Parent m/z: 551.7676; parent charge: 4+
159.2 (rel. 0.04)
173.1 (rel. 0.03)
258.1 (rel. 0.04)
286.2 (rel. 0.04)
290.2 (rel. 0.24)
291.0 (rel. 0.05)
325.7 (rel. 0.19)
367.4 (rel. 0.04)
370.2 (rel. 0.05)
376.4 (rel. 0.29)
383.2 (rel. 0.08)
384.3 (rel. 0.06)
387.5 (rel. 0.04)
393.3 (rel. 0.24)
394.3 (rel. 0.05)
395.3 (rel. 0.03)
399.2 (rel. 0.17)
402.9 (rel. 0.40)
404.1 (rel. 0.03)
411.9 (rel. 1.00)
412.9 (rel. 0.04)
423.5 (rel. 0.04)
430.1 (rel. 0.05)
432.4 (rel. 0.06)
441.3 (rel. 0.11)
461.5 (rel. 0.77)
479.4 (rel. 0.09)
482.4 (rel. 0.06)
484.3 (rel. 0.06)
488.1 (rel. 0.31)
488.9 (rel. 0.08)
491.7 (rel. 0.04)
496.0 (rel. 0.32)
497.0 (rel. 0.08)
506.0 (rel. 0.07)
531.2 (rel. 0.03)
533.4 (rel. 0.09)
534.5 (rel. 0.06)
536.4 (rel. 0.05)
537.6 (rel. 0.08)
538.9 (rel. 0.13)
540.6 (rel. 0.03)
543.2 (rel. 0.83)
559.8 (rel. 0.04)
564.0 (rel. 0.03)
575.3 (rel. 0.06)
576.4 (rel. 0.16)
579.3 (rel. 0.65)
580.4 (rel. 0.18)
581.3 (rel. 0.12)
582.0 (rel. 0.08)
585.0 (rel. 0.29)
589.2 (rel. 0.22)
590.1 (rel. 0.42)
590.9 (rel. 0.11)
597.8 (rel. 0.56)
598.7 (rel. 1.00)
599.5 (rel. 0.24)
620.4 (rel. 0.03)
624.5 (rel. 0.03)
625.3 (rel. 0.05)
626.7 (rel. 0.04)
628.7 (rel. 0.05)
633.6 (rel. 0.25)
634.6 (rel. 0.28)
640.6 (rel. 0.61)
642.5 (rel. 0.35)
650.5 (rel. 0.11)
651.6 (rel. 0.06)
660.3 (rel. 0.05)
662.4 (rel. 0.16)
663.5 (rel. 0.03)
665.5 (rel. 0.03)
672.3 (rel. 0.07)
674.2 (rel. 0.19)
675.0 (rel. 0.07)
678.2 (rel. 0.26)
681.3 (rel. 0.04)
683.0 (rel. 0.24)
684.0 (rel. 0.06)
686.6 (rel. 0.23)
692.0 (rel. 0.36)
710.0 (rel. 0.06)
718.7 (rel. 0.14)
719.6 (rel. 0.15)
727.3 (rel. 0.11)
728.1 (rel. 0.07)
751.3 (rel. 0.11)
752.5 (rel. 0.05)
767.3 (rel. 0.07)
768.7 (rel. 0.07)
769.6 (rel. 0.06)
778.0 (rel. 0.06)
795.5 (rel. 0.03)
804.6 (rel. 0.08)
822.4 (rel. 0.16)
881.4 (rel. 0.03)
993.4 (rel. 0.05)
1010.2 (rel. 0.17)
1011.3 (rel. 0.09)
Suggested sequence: GN(deam)LSHQENEWSVATAPVHAR
Certainty: very likely, 90%
Alternative assignments: GNLSHQ(deam)ENEWSVATAPVHAR (long shot, 5%)
Mods: deamidation on N2 | Molecular formula: C94H142N30O32 | Share of listed intensity explained: 55% | Measured neutral mass: 2203.041 Da | Order not fixed by the main ion series: G1-N2, S4-E7, H18-R20
Ions assigned under the best match: {"y3": 383.2, "y4": 482.4, "y5": 579.3, "y5++": 290.2, "y6": 650.5, "y6++": 325.7, "y7": 751.3, "y7++": 376.4, "y8": 822.4, "y8++": 411.9, "y9++": 461.5, "y11++": 597.8, "y11+++": 399.2, "y12++": 662.4, "y13++": 719.6, "y17+++": 640.6, "y18+++": 678.2, "b2": 173.1, "b3": 286.2, "b7": 767.3, "b8": 881.4, "b8++": 441.3, "b9": 1010.2, "b10++": 598.7, "b11++": 642.5, "b12++": 692.0, "b13++": 727.3, "b14++": 778.0, "b9-NH3": 993.4, "b12-H2O++": 683.0, "a3": 258.1, "b15-H2O++ or y8-H2O": 804.6, "imm. W": 159.2, "y5 13C": 580.4, "y6 13C": 651.6, "y7 13C": 752.5, "b9 13C": 1011.3}

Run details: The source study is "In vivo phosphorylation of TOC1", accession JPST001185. Organism: Arabidopsis thaliana. Sample conditions: material: leaf; extract: anti-Myc immunoprecipitate, SDS-PAGE gel band. Peptides were generated by digestion with trypsin. Recorded on LTQ Orbitrap. Fragment m/z values are accurate only to about 0.5.